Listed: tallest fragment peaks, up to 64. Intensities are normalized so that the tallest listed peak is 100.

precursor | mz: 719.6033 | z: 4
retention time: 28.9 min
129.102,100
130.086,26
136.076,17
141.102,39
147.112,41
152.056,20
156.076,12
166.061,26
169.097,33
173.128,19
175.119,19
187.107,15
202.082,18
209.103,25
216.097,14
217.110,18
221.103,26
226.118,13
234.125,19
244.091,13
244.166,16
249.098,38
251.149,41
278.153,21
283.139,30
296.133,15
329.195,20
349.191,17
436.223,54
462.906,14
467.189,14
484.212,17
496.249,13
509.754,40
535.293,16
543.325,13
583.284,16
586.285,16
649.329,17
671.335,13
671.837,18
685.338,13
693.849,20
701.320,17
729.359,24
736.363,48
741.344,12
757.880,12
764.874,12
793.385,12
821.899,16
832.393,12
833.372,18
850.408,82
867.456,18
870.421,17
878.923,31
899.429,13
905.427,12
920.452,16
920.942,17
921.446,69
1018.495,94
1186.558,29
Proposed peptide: QDLRKPESHASHAAGGNTPANSNVSAMK [confident]
Molecular formula: C117H191N41O42S; Mass error: +1.7 ppm; Bond coverage: 18 of 27; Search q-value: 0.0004; From protein: Uncharacterized protein (ALT_7913, A0AAN4TDQ0); Location: 11-38; Neutral mass: 2874.384 Da; Peptide ends: one end was not made by the enzyme; Residues whose order the peaks leave open: Q1-D2, L3-E7, S8-H12
Fragment annotation:
* 129.102 = y1-H2O
* 130.086 = y1-NH3
* 141.102 = int(PA-CO)
* 147.112 = y1
* 169.097 = int(PA)
* 187.107 = int(VS)
* 202.082 = int(NS)
* 209.103 = int(HA)
* 216.097 = a2
* 244.091 = b2
* 278.153 = y2
* 283.139 = int(PAN)
* 296.133 = int(SHA)
* 349.191 = y3
* 436.223 = y4
* 462.906 = b12+++
* 484.212 = int(PANSN)
* 496.249 = b4-NH3
* 509.754 = y10++
* 535.293 = y5
* 583.284 = int(PANSNV)
* 586.285 = b17+++
* 649.329 = y6
* 685.338 = b12-NH3++
* 693.849 = b12++
* 701.320 = y15-NH3++
* 729.359 = b13++
* 736.363 = y7
* 764.874 = b14++
* 793.385 = b15++
* 821.899 = b16++
* 832.393 = y8-H2O
* 833.372 = y8-NH3
* 850.408 = y8
* 867.456 = b7
* 870.421 = b17-NH3++
* 878.923 = b17++
* 920.452 = b18-H2O++
* 920.942 = b18-NH3++
* 921.446 = y9
* 1018.495 = y10

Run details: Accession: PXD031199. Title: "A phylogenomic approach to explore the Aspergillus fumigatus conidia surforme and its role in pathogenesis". Trypsin shaving of the conidial surface of four Aspergillus species (A. fumigatus, A. fischeri, A. oerlinghausenensis, A. lentulus) in resting and swollen (4 h germinated) conidia. The aim is to find surface proteins unique to A. fumigatus. Three biological replicates per species. Sample details: material: conidial surface peptides (trypsin shaving); medium: potato dextrose agar. Cleavage enzyme: trypsin. The mass spectrometer was Q Exactive HF.